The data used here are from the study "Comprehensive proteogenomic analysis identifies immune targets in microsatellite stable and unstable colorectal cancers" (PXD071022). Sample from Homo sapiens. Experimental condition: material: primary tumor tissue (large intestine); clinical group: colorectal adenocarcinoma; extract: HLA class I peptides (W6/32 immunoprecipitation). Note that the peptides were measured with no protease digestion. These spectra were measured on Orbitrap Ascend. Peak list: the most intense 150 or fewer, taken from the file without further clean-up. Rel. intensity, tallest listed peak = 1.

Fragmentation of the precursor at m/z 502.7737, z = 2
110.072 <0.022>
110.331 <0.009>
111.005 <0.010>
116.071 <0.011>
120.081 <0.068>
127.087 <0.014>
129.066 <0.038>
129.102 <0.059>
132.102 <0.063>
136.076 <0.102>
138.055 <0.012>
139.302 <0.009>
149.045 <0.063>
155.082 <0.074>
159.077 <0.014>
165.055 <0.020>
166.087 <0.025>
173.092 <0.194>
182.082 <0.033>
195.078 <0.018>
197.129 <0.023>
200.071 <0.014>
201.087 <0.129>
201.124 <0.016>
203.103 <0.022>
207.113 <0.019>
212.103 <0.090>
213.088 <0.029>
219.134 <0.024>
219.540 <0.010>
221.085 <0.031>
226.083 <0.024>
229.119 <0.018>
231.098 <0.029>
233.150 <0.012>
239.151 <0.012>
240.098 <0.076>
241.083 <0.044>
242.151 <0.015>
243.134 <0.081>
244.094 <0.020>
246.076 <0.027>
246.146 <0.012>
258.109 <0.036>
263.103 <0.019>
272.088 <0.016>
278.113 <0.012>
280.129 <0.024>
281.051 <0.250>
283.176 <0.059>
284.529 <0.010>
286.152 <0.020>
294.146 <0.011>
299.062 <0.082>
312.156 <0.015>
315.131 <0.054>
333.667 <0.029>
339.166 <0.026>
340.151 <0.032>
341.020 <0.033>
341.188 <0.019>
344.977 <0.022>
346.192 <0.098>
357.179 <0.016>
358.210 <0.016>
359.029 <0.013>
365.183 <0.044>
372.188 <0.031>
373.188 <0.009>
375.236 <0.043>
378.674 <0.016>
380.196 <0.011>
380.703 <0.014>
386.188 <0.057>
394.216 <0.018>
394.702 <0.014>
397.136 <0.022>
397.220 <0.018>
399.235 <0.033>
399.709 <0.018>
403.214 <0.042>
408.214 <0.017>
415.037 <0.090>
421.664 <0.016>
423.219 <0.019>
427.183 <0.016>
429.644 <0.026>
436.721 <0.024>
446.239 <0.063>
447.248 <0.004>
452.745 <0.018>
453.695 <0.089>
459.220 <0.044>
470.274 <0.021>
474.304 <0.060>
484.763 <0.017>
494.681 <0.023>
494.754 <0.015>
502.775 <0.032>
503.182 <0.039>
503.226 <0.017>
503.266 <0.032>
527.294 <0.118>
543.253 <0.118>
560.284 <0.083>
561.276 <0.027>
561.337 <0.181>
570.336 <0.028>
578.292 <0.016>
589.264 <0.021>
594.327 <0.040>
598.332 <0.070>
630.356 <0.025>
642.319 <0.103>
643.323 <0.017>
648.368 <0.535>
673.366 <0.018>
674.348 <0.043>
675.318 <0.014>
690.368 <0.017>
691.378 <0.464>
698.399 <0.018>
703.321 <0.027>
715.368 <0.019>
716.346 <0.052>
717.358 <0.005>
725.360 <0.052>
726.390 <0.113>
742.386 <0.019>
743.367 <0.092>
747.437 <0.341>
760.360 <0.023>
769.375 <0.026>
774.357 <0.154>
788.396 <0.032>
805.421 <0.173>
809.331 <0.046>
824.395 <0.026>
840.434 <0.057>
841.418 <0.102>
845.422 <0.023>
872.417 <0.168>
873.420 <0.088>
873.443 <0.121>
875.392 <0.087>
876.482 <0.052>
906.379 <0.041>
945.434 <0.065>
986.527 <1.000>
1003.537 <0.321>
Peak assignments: 132.102: y1 +L | 219.134: y2 +S | 375.236: y3 +R | 474.304: y4 +V | 561.337: y5 +S | 648.368: y6 +S | 747.437: y7 +V | 876.482: y8 +E | 258.109: b2 +QE | 357.179: b3 +V | 873.443: b8 | 201.124: y2-18 | 358.210: y3-17 | 630.356: y6-18 | 240.098: b2-18 | 241.083: b2-17 | 339.166: b3-18 | 340.151: b3-17 | 427.183: b4-17 | 502.775: precursor^2
Rank 1: QEVSSVRSL, high
Mods: none
Formula: C41H73N13O16
Mass error: +3.0 ppm
Bonds covered: 8 of 8
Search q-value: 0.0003
From protein: Rho GTPase-activating protein 7 (DLC1, Q96QB1)
Protein positions: 589-597
Precursor neutral mass: 1003.533 Da